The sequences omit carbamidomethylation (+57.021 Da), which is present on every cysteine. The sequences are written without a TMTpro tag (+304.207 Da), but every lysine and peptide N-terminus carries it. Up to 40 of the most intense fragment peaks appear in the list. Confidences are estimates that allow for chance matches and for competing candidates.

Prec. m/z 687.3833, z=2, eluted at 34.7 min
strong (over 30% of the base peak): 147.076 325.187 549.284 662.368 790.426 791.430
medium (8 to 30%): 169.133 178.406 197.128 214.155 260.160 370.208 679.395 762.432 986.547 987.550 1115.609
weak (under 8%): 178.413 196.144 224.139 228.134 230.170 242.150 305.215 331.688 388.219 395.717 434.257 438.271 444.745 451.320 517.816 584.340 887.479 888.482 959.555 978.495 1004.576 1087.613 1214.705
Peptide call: EDLQPVQIQ (99%)
Mods: only the fixed ones | Elemental formula: C54[13C]7H101N13[15N]2O20 | Calculated monoisotopic mass: 1372.7523 Da | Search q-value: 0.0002 | Termini: one end was not made by the enzyme | Residues the ladder does not order: none
Peaks accounted for: {"147.076": "y1", "169.133": "int PV-CO", "197.128": "int PV", "228.134": "int VQ", "242.150": "y2-H2O", "260.160": "y2", "305.215": "whole tag", "325.187": "int QPV", "370.208": "y3-H2O", "388.219": "y3", "434.257": "b1", "438.271": "int LQPV", "549.284": "b2", "584.340": "y5", "662.368": "b3", "762.432": "a4", "790.426": "b4", "887.479": "b5", "986.547": "b6"}

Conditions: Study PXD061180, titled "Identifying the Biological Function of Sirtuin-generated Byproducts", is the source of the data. Sample: Homo sapiens. The sample: strain: HCT116; material: cell lysate; extract: soluble fraction after 48-58 °C heat gradient; multiplexed treatments: water control, O-acetyl-ADP-ribose, ADP-ribose, nicotinamide, NAD, AMP (1 mM each). The proteins had been digested by trypsin. The spectra come from Orbitrap Fusion Lumos, and fragmentation was by HCD.